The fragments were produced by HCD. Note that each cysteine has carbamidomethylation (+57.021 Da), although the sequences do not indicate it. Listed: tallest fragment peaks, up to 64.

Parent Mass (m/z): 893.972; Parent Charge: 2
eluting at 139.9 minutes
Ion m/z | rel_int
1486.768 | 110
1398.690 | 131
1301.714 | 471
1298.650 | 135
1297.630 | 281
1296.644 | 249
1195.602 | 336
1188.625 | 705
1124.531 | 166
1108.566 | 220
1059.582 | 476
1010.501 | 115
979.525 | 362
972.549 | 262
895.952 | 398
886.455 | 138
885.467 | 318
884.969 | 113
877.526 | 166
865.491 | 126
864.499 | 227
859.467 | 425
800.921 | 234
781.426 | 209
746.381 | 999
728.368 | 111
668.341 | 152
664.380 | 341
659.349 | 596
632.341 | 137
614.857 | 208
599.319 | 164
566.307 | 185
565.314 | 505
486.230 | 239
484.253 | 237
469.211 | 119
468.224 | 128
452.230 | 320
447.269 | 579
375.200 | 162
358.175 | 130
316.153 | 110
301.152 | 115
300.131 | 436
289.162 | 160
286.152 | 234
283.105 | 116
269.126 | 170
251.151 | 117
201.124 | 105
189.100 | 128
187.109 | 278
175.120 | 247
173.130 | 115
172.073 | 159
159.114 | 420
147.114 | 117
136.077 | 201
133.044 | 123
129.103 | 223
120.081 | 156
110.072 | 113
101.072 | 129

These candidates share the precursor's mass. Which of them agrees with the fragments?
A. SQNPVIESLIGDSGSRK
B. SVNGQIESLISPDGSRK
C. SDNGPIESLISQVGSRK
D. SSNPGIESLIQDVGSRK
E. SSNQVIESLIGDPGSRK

B
Matched ions (b and y): 2 for A, 16 for B, 2 for C, 2 for D and 3 for E.

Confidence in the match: 99%
Annotation: 101.072 = immonium Q, 129.103 = y1-H2O, 147.114 = y1, 159.114 = a2, 172.073 = internal-NG, 173.130 = internal-SL-CO, 187.109 = b2, 201.124 = internal-SL, 300.131 = internal-NGQ, 301.152 = b3, 358.175 = b4, 447.269 = y4, 468.224 = b5-H2O, 469.211 = b5-NH3, 486.230 = b5, 599.319 = b6, 659.349 = y6, 728.368 = b7, 746.381 = y7, 800.921 = y15²⁺, 859.467 = y8, 884.969 = parent-H2O²⁺, 885.467 = parent-NH3²⁺, 972.549 = y9, 1059.582 = y10, 1188.625 = y11, 1301.714 = y12